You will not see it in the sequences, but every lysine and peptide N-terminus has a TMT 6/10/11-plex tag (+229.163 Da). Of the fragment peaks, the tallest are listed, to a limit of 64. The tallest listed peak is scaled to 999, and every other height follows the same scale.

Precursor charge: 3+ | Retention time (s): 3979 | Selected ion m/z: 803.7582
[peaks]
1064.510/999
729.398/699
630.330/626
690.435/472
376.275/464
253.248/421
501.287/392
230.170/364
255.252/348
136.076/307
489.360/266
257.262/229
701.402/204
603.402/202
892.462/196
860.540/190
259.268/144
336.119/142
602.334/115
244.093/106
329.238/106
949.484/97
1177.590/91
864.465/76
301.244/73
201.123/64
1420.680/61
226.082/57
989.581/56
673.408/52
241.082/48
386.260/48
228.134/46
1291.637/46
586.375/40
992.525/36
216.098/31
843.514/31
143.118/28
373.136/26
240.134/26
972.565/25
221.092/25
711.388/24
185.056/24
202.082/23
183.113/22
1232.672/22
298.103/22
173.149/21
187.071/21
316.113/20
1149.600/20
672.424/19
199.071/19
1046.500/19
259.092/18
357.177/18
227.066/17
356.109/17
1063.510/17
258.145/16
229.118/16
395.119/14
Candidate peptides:
1. VGDEVYGDINEEGLSNLK	0.99
Modified residues: only the fixed ones
Share of listed intensity explained: 84%
Cleavages seen: 16 of 17
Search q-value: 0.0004
From protein: Enoyl reductase (ER) domain-containing protein (KIW84_012628, A0A9D5BI80)
Protein positions: 102-119
Observed mass: 2408.253 Da
Order not shown by the fragments: G13-L14
Matched peaks: 136.076 (imm. Y), 183.113 (int(LS-H2O)), 187.071 (int(EG)), 201.123 (int(LS)), 202.082 (int(SN)), 216.098 (int(NE-CO)), 221.092 (int(YG)), 226.082 (int(NE-H2O)), 228.134 (int(IN)), 229.118 (int(EV)), 230.170 (intact tag), 240.134 (int(GLS-H2O)), 241.082 (int(EE-H2O)), 244.093 (int(NE)), 258.145 (int(GLS)), 259.092 (int(EE)), 298.103 (int(EEG-H2O)), 301.244 (a1), 316.113 (int(EEG)), 329.238 (b1), 336.119 (int(YGD)), 357.177 (int(INE)), 373.136 (int(NEE)), 376.275 (y1), 386.260 (b2), 489.360 (y2), 501.287 (b3), 586.375 (y3-NH3), 602.334 (a4), 603.402 (y3), 630.330 (b4), 672.424 (y4-H2O), 673.408 (y4-NH3), 690.435 (y4), 701.402 (a5), 711.388 (b5-H2O), 729.398 (b5), 843.514 (y6-NH3), 860.540 (y6), 864.465 (a6), 892.462 (b6), 949.484 (b7), 972.565 (y7-NH3), 989.581 (y7), 1046.500 (b8-H2O), 1064.510 (b8), 1149.600 (a9), 1177.590 (b9), 1232.672 (y9), 1291.637 (b10), 1420.680 (b11)

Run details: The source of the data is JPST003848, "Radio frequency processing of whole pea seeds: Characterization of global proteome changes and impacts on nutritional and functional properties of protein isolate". In terms of species, the sample is from Lathyrus oleraceus subsp. oleraceus. The peptides result from digestion with trypsin. The instrument in this experiment was Q Exactive.